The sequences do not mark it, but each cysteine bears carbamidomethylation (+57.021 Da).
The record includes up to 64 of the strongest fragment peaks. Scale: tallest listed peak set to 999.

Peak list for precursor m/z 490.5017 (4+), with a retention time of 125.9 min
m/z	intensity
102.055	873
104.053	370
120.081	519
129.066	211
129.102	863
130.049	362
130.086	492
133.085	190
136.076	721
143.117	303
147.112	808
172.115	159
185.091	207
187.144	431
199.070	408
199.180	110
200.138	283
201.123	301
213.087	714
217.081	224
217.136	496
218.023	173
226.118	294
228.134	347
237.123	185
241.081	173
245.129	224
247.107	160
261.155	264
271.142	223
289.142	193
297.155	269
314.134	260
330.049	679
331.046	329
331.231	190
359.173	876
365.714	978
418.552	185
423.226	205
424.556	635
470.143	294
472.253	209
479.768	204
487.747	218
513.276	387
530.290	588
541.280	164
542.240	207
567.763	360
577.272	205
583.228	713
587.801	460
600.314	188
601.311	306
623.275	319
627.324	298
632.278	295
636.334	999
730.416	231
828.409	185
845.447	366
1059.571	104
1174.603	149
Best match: MINLSEPDTIDERAINK
Certainty: 0.99
PTMs: none
Chemical formula: C82H139N23O30S
Calculated monoisotopic mass: 1957.9779 Da
Precursor mass error: -0.1 ppm
Protein: Plastin-1 (PLS1, Q14651)
Location: 168-184
Order taken from the database: M1-I2, S5-E6, E12-I15
What each peak is: 102.055 [E immonium], 104.053 [M immonium], 129.102 [y1-H2O], 130.086 [y1-NH3], 147.112 [y1], 217.136 [a2], 245.129 [b2], 261.155 [y2], 314.134 [int. SEP], 359.173 [b3], 365.714 [y6++], 423.226 [y7++], 424.556 [y11+++], 472.253 [b4], 479.768 [y8++], 530.290 [y9++], 541.280 [b5-H2O], 542.240 [int. PDTID], 587.801 [y10++], 627.324 [y11-H2O++], 636.334 [y11++], 730.416 [y6], 828.409 [y7-NH3], 845.447 [y7], 1059.571 [y9], 1174.603 [y10]

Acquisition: Biological source: Homo sapiens. The sample: material: colorectal tissue, microdissected cells (FFPE); clinical group: normal mucosa. The proteins had been digested by trypsin. Tandem mass spectra were obtained by HCD.